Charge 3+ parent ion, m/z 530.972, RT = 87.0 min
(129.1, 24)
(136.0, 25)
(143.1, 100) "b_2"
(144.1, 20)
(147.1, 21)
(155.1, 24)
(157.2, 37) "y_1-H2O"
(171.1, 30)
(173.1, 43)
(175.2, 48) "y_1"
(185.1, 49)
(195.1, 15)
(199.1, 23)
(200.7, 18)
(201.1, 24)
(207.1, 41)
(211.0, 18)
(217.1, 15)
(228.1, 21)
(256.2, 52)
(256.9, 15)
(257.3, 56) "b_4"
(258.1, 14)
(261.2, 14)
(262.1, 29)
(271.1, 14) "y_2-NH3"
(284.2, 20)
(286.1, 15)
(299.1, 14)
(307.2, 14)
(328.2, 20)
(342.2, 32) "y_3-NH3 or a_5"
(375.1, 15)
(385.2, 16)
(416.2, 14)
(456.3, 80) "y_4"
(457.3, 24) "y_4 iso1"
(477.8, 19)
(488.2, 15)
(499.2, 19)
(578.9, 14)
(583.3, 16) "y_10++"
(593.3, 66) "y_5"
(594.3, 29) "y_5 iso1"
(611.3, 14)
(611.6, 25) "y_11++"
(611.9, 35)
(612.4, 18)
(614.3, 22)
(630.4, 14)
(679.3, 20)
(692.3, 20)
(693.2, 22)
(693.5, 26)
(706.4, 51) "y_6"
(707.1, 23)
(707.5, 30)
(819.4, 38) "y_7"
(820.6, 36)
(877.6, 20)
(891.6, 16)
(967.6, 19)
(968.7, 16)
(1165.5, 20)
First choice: AAGGIGPTFLIHPAIR (confidence 0.99)
Mods: none
Chemical formula: C74H119N21O18
Calculated monoisotopic mass: 1589.9042 Da
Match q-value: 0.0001
From protein: Uncharacterized protein (AB1Y20_013010, A0AB34ILX8)
Neutral mass: 1589.894 Da
Residues the ladder does not order: P7-F9, P13-I15

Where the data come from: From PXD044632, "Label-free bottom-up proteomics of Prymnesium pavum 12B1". Species sampled: Prymnesium parvum. Sample details: strain: 12B1; material: lyophilized cell pellet; extract: tryptic peptides (urea/SDS lysate). Cleavage enzyme: trypsin. MS/MS on Orbitrap Fusion, fragmentation by HCD. Fragment m/z values are accurate only to about 0.5.